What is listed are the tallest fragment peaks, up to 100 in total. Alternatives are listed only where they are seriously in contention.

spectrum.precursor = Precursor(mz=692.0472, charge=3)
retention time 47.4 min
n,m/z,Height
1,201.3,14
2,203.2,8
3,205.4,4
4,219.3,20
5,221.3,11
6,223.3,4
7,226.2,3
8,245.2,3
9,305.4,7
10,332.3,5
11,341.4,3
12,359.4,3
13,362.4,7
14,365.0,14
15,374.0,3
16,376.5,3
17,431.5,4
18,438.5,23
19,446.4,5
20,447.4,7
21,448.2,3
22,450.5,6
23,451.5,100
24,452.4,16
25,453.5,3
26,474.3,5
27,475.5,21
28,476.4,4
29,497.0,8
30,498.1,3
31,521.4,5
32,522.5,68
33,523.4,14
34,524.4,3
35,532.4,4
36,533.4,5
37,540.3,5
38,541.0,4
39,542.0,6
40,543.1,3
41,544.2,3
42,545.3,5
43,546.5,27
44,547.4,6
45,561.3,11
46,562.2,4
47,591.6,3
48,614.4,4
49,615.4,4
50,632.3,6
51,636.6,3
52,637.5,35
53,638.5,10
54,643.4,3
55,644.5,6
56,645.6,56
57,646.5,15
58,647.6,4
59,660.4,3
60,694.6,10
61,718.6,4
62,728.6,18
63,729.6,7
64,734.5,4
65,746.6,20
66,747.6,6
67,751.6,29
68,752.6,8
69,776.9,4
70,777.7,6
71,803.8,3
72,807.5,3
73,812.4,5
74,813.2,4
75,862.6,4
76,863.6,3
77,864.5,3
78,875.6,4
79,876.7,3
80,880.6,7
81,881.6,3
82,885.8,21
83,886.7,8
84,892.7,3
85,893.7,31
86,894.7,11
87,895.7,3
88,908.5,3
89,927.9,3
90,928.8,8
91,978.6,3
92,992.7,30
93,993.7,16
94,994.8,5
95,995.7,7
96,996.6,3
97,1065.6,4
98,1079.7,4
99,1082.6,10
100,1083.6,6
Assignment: [+304.2054]-GLAVTFVSDENDAK[+304.2054] [99%]
PTMs: an iTRAQ 8-plex tag on the N-terminus and an iTRAQ 8-plex tag on K14
Calculated monoisotopic mass: 2073.1204 Da
Precursor mass error: -0.3 ppm
Matched intensity: 63%
Observed mass: 2073.120 Da
Stretches of unproven order: none
Peak labels: 451.5 = y1, 522.5 = y2, 637.5 = y3, 751.6 = y4, 880.6 = y5, 995.7 = y6, 1082.6 = y7, 362.4 = b1, 475.5 = b2, 546.5 = b3, 645.6 = b4, 746.6 = b5, 893.7 = b6, 992.7 = b7, 497.0 = b7²⁺, 1079.7 = b8, 734.5 = y4-NH3, 862.6 = y5-H2O, 978.6 = y6-NH3, 728.6 = b5-H2O, 875.6 = b6-H2O, 452.4 = y1 isotope, 476.4 = b2 isotope, 523.4 = y2 isotope, 547.4 = b3 isotope, 638.5 = y3 isotope, 646.5 = b4 isotope, 729.6 = b5-H2O isotope, 747.6 = b5 isotope, 752.6 = y4 isotope, 881.6 = y5 isotope, 894.7 = b6 isotope, 993.7 = b7 isotope, 996.6 = y6 isotope, 1083.6 = y7 isotope

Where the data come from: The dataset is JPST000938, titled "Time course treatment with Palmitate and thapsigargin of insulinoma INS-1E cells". organism=Rattus rattus. Recorded for this sample: material: INS-1E insulinoma cells; strain: INS-1E. The peptides result from digestion with trypsin. MS2 spectra: CID, acquired on LTQ Orbitrap Velos. Fragment tolerance: 0.5 m/z.